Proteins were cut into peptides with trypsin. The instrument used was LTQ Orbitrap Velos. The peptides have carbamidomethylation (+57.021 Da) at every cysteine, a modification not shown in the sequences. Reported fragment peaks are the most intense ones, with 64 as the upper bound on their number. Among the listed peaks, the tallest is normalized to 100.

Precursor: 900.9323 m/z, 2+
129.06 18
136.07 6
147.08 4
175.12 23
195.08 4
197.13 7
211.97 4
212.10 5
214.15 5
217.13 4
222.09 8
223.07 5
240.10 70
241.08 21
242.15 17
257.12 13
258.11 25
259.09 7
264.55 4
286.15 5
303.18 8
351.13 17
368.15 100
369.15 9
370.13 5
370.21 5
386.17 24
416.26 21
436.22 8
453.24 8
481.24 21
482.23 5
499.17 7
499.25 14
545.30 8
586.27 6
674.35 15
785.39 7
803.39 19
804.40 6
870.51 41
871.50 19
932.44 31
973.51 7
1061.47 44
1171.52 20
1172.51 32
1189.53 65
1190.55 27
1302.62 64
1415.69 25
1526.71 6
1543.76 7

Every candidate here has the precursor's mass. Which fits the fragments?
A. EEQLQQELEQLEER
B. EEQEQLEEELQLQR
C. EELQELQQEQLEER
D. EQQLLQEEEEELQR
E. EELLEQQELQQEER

Answer: D
Matched b and y ions stand at 4 for A, 4 for B, 4 for C, 15 for D and 2 for E.

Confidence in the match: 99%
Annotation: 368.15 [b3-H2O]; 240.10 [b2-H2O]; 1189.53 [y9]; 1302.62 [y10]; 1061.47 [y8]; 1172.51 [y9-NH3]; 932.44 [y7]; 1415.69 [y11]; 258.11 [b2]; 386.17 [b3]; 175.12 [y1]; 241.08 [b2-NH3]; 416.26 [y3]; 481.24 [b4-H2O]; 1171.52 [y9-H2O]; 803.39 [y6]; 242.15 [internal QL]; 674.35 [y5]; 499.25 [b4]; 257.12 [internal QQ]; 545.30 [y4]; 303.18 [y2]; 1543.76 [y12]; 785.39 [y6-H2O]; 259.09 [internal EE]; 1526.71 [y12-NH3]; 586.27 [y9-H2O^2]; 214.15 [internal QL-CO]; 370.21 [internal QQL]; 482.23 [b4-NH3]; 286.15 [y2-NH3]